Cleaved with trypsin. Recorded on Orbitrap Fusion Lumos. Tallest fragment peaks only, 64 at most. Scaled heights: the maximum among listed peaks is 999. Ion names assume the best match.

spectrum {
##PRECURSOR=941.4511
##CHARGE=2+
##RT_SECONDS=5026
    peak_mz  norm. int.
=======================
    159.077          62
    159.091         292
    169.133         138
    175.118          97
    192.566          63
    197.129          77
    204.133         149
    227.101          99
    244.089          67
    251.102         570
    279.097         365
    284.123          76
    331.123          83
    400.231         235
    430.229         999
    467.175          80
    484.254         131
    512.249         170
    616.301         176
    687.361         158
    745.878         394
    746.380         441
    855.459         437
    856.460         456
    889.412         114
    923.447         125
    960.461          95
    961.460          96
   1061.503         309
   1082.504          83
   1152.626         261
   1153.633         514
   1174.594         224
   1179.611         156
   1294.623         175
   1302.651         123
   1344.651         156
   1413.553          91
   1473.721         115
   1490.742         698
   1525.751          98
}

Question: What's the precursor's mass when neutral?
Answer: From (m/z − 1.00728) × 2 we get 1880.888 Da.

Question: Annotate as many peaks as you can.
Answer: 175.12 [y1 +R], 400.23 [y3 +PQ], 687.36 [y6 +MGV], 889.41 [y8 +SD], 960.46 [y9 +A], 1061.50 [y10 +T], 1174.59 [y11 +L], 1302.65 [y12 +Q], 467.18 [b4], 961.46 [y9 isotope]

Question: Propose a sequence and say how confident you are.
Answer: SSYELQLTASDMGVPQR (0.99)

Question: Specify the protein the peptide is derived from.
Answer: Protocadherin-18 (PCDH18, Q9HCL0), residues 210 to 226.

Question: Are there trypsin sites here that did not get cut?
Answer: Zero missed sites.

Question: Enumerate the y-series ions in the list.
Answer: y1, y3, y6, y8, y9, y10, y11 and y12.